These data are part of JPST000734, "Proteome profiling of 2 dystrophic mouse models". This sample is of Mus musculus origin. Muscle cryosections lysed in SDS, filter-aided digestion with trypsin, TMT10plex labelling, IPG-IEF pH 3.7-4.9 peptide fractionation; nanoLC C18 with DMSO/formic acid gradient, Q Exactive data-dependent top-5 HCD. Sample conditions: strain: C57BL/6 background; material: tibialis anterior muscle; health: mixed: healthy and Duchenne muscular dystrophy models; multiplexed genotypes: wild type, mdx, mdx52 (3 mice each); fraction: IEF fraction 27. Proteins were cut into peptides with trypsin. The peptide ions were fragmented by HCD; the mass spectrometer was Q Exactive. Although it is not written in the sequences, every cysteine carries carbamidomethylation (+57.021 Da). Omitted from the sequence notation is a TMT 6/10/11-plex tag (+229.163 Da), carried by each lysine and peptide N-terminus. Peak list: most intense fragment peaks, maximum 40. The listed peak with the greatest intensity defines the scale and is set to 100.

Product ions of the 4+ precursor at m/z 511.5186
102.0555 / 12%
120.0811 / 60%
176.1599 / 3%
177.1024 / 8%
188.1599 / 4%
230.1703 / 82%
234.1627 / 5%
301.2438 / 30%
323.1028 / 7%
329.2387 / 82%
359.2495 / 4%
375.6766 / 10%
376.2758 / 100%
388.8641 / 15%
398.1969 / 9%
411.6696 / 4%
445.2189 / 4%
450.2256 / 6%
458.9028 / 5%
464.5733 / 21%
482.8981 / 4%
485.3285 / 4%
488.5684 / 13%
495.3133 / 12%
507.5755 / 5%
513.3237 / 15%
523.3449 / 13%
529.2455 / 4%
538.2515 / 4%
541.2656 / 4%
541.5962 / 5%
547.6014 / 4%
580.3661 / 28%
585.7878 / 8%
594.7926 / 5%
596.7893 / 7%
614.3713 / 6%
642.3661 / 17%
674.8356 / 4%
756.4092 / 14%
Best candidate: VPSENVLGEVGDGFK plus a calcium ion in place of two protons (+37.947 Da), site not determined (90%)
Protein match: Very long-chain specific acyl-CoA dehydrogenase, mitochondrial (Acadvl, P50544) | Measured neutral mass: 2042.045 Da
Annotation:
102.0555 / 12% imm(E)
120.0811 / 60% imm(F)
176.1599 / 3% unassigned
177.1024 / 8% unassigned
188.1599 / 4% unassigned
230.1703 / 82% intact tag
234.1627 / 5% unassigned
301.2438 / 30% a1
323.1028 / 7% unassigned
329.2387 / 82% b1
359.2495 / 4% y1-NH3
375.6766 / 10% unassigned
376.2758 / 100% y1
388.8641 / 15% unassigned
398.1969 / 9% unassigned
411.6696 / 4% unassigned
445.2189 / 4% unassigned
450.2256 / 6% unassigned
458.9028 / 5% unassigned
464.5733 / 21% unassigned
482.8981 / 4% unassigned
485.3285 / 4% a3
488.5684 / 13% unassigned
495.3133 / 12% b3-H2O
507.5755 / 5% unassigned
513.3237 / 15% b3
523.3449 / 13% y2
529.2455 / 4% y8-H2O 2+
538.2515 / 4% y8 2+
541.2656 / 4% unassigned
541.5962 / 5% unassigned
547.6014 / 4% unassigned
580.3661 / 28% y3
585.7878 / 8% y9-H2O 2+
594.7926 / 5% y9 2+
596.7893 / 7% unassigned
614.3713 / 6% a4
642.3661 / 17% b4
674.8356 / 4% unassigned
756.4092 / 14% b5